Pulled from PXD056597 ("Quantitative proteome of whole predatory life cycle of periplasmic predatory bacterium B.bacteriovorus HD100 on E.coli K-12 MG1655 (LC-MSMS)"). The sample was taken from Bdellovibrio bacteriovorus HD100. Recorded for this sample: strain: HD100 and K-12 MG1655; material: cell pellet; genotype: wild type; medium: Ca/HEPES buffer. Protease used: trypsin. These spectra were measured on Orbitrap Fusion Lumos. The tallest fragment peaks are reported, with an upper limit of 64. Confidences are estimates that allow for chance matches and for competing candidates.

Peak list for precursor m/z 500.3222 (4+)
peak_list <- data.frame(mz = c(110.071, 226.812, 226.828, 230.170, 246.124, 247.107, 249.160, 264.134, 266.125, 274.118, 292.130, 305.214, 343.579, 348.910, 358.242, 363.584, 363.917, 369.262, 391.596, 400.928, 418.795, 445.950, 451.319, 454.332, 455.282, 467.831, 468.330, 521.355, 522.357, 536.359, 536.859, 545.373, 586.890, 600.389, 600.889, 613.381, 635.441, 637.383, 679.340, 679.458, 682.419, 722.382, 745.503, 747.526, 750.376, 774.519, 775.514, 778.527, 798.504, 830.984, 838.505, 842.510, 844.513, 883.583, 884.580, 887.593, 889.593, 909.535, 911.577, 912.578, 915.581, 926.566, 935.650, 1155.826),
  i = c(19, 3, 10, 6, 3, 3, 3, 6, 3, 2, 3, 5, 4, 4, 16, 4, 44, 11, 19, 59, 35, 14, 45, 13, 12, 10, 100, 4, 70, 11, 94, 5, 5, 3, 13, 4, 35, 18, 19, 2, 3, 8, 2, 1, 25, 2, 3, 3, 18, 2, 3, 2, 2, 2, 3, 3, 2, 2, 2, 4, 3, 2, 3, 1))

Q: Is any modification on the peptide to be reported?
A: Yes: a TMTpro tag on the N-terminus, a TMTpro tag on K1 and a TMTpro tag on K9.

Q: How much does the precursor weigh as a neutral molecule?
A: Take the m/z, subtract 1.00728, multiply what remains by 4, and you get 1997.260 Da.

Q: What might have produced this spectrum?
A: (tmtpro)-K(tmtpro)VVHQYLAK(tmtpro)
Estimated probability: 0.99

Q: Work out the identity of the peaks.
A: 110.071 imm. H, 264.134 int. QY-CO, 266.125 int. HQ, 292.130 int. QY, 305.214 intact tag, 358.242 b4+++, 369.262 b1++, 400.928 b5+++, 418.795 b2++, 451.319 y1+, 455.282 b6+++, 468.330 b3++, 522.357 y2+, 536.859 b4++, 600.889 b5++, 635.441 y3+, 682.419 b6++, 798.504 y4+, 909.535 y5-NH3+, 926.566 y5+, 935.650 b3+

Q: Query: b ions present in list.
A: b1, b2, b3, b4, b5 and b6.